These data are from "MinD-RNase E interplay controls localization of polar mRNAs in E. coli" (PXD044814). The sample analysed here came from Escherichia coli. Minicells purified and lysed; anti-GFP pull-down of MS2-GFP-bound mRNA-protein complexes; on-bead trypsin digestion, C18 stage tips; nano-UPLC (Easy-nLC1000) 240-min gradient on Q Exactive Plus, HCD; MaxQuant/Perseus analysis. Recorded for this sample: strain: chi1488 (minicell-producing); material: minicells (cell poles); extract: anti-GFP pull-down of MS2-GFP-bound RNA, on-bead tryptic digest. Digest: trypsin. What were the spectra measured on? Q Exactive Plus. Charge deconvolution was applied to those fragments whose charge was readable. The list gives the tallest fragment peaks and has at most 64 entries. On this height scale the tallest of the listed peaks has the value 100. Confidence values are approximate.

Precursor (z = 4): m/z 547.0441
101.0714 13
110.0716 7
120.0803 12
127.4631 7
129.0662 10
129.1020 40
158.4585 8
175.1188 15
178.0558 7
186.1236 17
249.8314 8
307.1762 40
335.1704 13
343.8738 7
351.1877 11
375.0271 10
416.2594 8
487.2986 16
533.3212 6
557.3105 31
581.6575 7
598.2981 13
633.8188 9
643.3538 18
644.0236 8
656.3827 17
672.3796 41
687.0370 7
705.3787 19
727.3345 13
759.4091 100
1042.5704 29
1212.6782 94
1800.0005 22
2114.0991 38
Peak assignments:
175.1188  y1+ +R
487.2986  y4+ +LAQ
1042.5704  y9+
557.3105  y10++ +A
1212.6782  y11+ +V
656.3827  y12++ +V
581.6575  y16+++
1800.0005  y17+ +G
643.3538  y18+++ +Q
2114.0991  y20+ +GE
705.3787  y20+++
129.0662  b2+ +AG
101.0714  a2+
120.0803  immonium F
Peptide: AGEQGRGFAVVAGEVRNLAQR
Probability correct: 0.98
Chemical formula: C92H153N33O29; Calculated monoisotopic mass: 2184.1512 Da; Error: -1.8 ppm; Bond coverage: 11 of 20; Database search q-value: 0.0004; Organism: Escherichia coli; Observed mass: 2184.147 Da; Residues the ladder does not order: R6-A9, G13-N17, L18-Q20